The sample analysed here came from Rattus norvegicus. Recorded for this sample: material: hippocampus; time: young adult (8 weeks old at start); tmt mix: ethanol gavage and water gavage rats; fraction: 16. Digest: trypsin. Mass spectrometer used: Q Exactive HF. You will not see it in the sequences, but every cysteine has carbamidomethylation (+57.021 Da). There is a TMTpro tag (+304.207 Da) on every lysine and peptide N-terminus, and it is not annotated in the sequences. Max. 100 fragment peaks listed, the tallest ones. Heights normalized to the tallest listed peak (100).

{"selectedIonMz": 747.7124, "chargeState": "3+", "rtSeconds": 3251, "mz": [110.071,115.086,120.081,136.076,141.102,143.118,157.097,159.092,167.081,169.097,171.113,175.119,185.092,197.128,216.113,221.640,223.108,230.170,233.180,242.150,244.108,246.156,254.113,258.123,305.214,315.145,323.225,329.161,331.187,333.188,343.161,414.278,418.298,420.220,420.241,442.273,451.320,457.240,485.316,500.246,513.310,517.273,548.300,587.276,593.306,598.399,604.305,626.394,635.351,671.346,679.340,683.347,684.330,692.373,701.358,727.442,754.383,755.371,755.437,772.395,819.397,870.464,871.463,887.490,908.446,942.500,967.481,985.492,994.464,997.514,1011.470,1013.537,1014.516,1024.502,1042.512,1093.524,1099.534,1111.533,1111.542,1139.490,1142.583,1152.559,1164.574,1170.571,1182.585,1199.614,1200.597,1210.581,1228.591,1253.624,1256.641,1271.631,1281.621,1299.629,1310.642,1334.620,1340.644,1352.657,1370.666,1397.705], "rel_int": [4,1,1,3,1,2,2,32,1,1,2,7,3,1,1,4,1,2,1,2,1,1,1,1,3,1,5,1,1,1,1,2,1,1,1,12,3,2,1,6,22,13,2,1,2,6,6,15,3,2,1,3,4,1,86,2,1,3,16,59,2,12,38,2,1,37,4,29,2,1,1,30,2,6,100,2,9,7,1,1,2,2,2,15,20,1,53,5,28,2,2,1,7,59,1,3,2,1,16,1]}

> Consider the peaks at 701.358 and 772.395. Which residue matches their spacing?
The separation is 71.037, consistent with alanine (A) at residue mass 71.037.

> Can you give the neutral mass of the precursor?
That works out to 2240.115 Da: (m/z − 1.00728) × 3.

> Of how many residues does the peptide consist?
19 amino acid residues.

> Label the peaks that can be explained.
175.119 is y1+; 246.156 is y2+; 333.188 is y3+; 420.220 is y4+; 517.273 is y5+; 604.305 is y6+; 701.358 is y7+; 772.395 is y8+; 871.463 is y9+; 942.500 is y10+; 1013.537 is y11+; 1199.614 is y12+; 1256.641 is y13+; 442.273 is b1+; 221.640 is b1++; 513.310 is b2+; 626.394 is b3+; 755.437 is b4+; 870.464 is b5+; 985.492 is b6+; 1042.512 is b7+; 1228.591 is b8+; 1299.629 is b9+; 1370.666 is b10+; 500.246 is y5-NH3+; 587.276 is y6-NH3+; 683.347 is y7-H2O+; 684.330 is y7-NH3+; 754.383 is y8-H2O+; 755.371 is y8-NH3+; 1182.585 is y12-NH3+; 967.481 is b6-H2O+; 1024.502 is b7-H2O+; 1210.581 is b8-H2O+; 1281.621 is b9-H2O+; 1352.657 is b10-H2O+; 414.278 is a1+; 485.316 is a2+; 598.399 is a3+; 727.442 is a4+; 1014.516 is a7+; 1200.597 is a8+; 1271.631 is a9+; 141.102 is int(AP-CO); 143.118 is int(AV-CO); 157.097 is int(PS-CO); 167.081 is int(PS-H2O); 169.097 is int(AP); 171.113 is int(AV); 185.092 is int(PS); 216.113 is int(GW-CO); 242.150 is int(AAV); 244.108 is int(GW); 258.123 is int(WA); 315.145 is int(GWA); 329.161 is int(WAA); 343.161 is int(PSSA); 110.071 is imm. H; 159.092 is imm. W; 305.214 is tag ion

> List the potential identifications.
HALEDDGWAAVAPSPSSAR (very strong)

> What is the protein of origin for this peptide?
CDC42 effector protein (Rho GTPase binding) 4 (Predicted), isoform CRA_a (Cdc42ep4, A0A8I5Y758), residues 273 to 291.

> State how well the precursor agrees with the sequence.
By calculation the m/z is 747.7122, which means an error of +0.3 ppm.

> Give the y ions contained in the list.
y1, y2, y3, y4, y5, y6, y7, y8, y9, y10, y11, y12 and y13.

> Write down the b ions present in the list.
b1, b2, b3, b4, b5, b6, b7, b8, b9 and b10.